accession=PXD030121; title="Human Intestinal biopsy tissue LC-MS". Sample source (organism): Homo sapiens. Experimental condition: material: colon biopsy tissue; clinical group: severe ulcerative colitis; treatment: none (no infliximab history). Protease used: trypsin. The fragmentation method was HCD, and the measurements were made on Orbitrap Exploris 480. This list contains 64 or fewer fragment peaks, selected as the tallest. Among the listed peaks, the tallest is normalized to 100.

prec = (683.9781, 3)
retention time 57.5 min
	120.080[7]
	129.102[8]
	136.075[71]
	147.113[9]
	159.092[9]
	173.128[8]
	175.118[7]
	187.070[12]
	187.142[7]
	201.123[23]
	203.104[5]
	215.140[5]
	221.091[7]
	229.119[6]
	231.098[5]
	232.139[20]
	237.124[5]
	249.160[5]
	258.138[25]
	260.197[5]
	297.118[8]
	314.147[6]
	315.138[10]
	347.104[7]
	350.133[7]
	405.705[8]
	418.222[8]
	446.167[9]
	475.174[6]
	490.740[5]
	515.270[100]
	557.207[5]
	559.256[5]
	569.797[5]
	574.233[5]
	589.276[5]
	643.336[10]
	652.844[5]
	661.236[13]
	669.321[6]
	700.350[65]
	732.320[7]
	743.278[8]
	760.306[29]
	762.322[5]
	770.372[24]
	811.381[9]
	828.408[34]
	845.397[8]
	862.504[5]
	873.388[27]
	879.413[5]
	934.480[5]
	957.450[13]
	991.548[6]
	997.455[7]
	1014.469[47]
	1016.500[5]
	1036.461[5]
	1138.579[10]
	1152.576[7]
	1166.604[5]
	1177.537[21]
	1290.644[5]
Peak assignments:
136.075  imm. Y
159.092  imm. W
175.118  y1
187.070  DA internal
221.091  YG internal
232.139  y2
258.138  y4++
314.147  QGQ internal
347.104  C(cam)DA internal
350.133  YGE internal
418.222  y3
446.167  C(cam)DAV internal
475.174  b3
515.270  y4
589.276  y10++
643.336  y5
661.236  b5
700.350  y6
743.278  b6-NH3
760.306  b6
811.381  y7-NH3
828.408  y7
845.397  a7
873.388  b7
957.450  y8
997.455  y9-NH3
1014.469  y9
1036.461  b8
1177.537  y10
Sequences that fit:
1) WQC(cam)DAVLYGEQGQPWGR: secure, 99%
Modified residues: carbamidomethylation on C3
Elemental formula: C91H128N26O27S
Precursor error: -1.9 ppm
Backbone bonds with an ion: 13 of 16
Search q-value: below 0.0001
Organism: Homo sapiens
Precursor neutral mass: 2048.912 Da